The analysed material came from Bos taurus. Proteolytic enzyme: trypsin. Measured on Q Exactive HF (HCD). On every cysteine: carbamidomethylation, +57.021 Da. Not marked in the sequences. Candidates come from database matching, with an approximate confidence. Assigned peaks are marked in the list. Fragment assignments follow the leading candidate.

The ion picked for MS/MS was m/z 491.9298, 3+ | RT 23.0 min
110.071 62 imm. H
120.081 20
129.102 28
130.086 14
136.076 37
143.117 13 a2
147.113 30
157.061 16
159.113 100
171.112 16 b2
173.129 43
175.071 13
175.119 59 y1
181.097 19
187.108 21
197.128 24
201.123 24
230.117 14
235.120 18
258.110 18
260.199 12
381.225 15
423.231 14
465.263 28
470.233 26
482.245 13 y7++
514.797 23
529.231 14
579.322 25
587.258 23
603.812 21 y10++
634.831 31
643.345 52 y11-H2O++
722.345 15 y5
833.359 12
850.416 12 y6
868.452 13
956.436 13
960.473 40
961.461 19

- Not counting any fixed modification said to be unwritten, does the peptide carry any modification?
  No, none to report.

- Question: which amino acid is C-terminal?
  Arginine, i.e. R.

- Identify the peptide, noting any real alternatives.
  LGPGSVLQHCHLR, 99%

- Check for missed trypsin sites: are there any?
  No, none.

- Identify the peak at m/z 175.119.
  The ion y1 gives the peak at m/z 175.119; it corresponds to the last residue (R), charge 1+.

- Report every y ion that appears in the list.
  y1, y5, y6, y7 and y10.